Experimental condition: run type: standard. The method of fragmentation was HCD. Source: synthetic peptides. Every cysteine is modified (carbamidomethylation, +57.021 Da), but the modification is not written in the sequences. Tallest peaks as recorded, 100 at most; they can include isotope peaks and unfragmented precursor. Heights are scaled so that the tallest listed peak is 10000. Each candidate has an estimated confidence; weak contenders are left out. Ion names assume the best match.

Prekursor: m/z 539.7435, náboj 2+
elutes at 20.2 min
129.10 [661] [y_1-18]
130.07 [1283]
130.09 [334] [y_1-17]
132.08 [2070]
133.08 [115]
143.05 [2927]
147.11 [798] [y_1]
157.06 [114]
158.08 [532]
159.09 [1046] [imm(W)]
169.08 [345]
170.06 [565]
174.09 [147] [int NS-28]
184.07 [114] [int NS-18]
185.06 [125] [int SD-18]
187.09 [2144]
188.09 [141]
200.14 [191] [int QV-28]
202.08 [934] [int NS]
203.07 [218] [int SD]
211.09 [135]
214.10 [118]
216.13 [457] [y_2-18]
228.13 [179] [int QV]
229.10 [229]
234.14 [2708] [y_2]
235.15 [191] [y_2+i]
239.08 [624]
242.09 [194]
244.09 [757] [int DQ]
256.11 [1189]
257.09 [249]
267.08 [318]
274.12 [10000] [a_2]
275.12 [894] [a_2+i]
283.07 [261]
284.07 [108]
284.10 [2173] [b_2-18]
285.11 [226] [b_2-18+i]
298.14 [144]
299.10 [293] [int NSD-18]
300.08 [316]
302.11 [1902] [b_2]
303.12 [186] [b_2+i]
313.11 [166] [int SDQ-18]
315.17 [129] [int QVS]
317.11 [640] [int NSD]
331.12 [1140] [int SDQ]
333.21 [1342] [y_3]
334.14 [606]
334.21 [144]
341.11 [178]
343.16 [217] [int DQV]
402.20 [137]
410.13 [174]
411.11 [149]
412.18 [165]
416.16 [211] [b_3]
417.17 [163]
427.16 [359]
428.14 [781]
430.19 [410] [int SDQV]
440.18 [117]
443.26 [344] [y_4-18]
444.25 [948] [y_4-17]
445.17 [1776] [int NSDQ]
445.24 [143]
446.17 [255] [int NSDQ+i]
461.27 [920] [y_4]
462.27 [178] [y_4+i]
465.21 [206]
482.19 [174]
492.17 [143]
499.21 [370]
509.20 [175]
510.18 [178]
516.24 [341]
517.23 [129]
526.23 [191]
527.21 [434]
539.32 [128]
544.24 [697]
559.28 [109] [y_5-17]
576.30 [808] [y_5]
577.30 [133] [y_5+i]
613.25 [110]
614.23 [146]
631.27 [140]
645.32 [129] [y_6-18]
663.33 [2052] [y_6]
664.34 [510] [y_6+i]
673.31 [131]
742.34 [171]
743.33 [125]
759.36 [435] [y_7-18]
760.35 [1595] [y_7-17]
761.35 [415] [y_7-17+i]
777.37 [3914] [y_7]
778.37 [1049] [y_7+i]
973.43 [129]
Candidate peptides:
1) DWNSDQVSK: 99%
PTMs: none; Mass error: -0.2 ppm; Cleavages seen: 7 of 8